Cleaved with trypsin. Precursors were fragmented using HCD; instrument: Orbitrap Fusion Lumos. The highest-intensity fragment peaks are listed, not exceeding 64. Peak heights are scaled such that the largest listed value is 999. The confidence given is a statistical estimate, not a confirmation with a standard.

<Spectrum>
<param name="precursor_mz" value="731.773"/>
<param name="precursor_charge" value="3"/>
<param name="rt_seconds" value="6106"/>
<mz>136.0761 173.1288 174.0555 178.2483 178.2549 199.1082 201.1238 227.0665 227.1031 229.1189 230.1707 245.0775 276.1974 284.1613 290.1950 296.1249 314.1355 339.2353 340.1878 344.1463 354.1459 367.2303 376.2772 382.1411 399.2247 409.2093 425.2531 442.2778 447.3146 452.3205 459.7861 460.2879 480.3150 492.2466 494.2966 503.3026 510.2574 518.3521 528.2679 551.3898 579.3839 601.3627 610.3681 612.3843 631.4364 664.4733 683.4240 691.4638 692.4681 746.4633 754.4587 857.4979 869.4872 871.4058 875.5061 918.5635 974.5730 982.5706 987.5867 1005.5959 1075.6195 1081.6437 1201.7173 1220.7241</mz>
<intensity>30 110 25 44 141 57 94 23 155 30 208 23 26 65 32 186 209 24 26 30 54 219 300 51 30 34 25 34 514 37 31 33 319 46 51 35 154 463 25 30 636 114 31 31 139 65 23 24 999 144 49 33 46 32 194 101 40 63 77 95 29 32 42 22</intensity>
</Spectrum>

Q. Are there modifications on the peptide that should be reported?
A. Yes, the peptide carries a TMT 6/10/11-plex tag on the N-terminus, deamidation on Q11 and a TMT 6/10/11-plex tag on K16.

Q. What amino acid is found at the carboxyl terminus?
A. That is lysine (K).

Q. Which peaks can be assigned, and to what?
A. y1 376.2772, y2 447.3146, y3 518.3521, y4 631.4364, y5 746.4633, y6 875.5061, y7 974.5730, y8 1075.6195, y14++ 857.4979, b1 367.2303, b2 480.3150, b3 579.3839, b3++ 290.1950, b4 692.4681, b6 918.5635, b6++ 459.7861, b7 1005.5959, b7++ 503.3026, b9++ 610.3681, b7-H2O 987.5867, b7-H2O++ 494.2966, b9-H2O 1201.7173, b9-H2O++ 601.3627, a1 339.2353, a2 452.3205, a3 551.3898, a4 664.4733, internal SL-CO 173.1288, internal PE-CO 199.1082, internal SL 201.1238, internal PE 227.1031, internal VQ[+0.9840] 229.1189, internal Q[+0.9840]D 245.0775, internal PES-H2O 296.1249, internal PES 314.1355, internal IPE 340.1878, internal VQ[+0.9840]D 344.1463, internal PESLT 528.2679, whole tag 230.1707, b6++ M+1 460.2879

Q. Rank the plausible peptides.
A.
#1 [+229.1629]-HIVIPESLTVQ[+0.9840]DLAAK[+229.1629] - almost certain